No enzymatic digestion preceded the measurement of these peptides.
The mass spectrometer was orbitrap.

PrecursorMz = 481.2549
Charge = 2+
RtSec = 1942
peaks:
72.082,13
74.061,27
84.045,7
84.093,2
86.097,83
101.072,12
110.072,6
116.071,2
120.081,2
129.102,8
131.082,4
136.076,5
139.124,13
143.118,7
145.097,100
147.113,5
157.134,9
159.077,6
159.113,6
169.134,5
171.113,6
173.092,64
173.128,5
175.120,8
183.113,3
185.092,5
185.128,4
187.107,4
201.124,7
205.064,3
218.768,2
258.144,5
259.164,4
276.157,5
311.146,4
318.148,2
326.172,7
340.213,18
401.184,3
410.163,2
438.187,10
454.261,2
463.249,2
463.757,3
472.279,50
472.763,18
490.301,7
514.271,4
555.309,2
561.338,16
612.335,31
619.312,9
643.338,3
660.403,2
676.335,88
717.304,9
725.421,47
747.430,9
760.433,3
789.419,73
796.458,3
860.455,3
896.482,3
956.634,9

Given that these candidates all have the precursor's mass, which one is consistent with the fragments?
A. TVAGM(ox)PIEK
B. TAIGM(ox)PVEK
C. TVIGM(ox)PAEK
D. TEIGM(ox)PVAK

It's B: TAIGM(ox)PVEK. Matched b and y fragment ions: 4 for A, 8 for B, 4 for C and 2 for D.

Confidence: 99%
Labelled peaks:
- 145.097: a2
- 676.335: y6
- 86.097: L/I immonium
- 789.419: y7
- 173.092: b2
- 472.279: y4
- 725.421: y7-CH4SO
- 612.335: y6-CH4SO
- 74.061: a1
- 72.082: V immonium
- 157.134: internal AI-CO
- 619.312: y5
- 129.102: y1-H2O
- 143.118: internal IG-CO
- 326.172: internal PVE
- 84.045: E-H2O immonium
- 171.113: internal IG
- 258.144: y2-H2O
- 276.157: y2
- 147.113: y1
- 185.128: internal AI
- 860.455: y8
- 401.184: internal GM(ox)PV
- 205.064: internal GM(ox)
- 796.458: y8-CH4SO
- 318.148: internal IGM(ox)